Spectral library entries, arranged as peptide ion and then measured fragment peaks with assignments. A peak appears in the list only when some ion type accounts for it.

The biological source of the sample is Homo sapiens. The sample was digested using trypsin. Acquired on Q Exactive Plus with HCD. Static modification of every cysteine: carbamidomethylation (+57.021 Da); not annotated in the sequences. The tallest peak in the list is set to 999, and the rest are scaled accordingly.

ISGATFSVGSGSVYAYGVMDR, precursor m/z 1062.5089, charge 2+
120.081,85 <immonium F>
136.075,237 <immonium Y>
175.119,411 <y1>
216.097,51 <int. SGA>
221.127,58 <int. TF-CO>
235.144,100 <int. VY-CO>
240.134,81 <b3-H2O>
249.123,59 <int. TF>
258.145,65 <b3>
263.139,118 <int. VY>
317.145,99 <int. SGAT>
407.192,269 <int. ATFS>
412.219,71 <b5-H2O>
421.185,119 <y3>
559.285,72 <b6-H2O>
577.275,230 <y5>
740.337,195 <y6>
811.373,193 <y7>
974.437,235 <y8>
1073.509,110 <y9>
1150.585,215 <b13>
1160.543,129 <y10>
1217.558,278 <y11>
1304.591,198 <y12>
1361.616,999 <y13>
1460.685,230 <y14>
1547.721,360 <b16>
1694.799,128 <y16>
Estimated confidence: 99%